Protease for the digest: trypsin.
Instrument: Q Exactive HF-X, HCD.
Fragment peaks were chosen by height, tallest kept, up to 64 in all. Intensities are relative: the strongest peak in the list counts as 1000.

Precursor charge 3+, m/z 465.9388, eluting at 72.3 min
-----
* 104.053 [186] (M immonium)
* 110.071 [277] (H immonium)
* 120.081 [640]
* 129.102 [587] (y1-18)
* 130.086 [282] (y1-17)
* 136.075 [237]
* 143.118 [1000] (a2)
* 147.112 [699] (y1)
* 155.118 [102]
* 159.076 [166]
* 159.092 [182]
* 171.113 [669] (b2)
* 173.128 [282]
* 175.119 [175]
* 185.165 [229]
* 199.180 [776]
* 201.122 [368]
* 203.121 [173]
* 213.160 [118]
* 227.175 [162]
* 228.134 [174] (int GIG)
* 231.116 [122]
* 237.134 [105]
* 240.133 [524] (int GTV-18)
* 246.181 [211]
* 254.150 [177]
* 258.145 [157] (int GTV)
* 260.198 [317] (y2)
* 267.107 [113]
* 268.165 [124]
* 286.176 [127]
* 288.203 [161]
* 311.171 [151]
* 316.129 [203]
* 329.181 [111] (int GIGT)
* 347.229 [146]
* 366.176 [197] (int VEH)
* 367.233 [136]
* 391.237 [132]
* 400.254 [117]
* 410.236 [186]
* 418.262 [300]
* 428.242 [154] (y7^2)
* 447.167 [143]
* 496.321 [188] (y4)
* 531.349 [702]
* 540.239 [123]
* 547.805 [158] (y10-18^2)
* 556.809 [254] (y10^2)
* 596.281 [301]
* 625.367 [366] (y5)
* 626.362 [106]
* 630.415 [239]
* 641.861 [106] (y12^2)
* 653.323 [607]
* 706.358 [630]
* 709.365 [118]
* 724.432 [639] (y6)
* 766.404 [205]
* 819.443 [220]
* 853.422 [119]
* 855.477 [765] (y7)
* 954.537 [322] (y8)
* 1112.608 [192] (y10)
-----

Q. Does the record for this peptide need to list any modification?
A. Nope.

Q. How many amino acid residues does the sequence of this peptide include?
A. 13 amino acid residues.

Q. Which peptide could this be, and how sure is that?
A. LGIGTVMVEHVLK
ID confidence: 0.99
Also possible: -

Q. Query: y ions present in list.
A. y1, y2, y4, y5, y6, y7, y8, y10 and y12.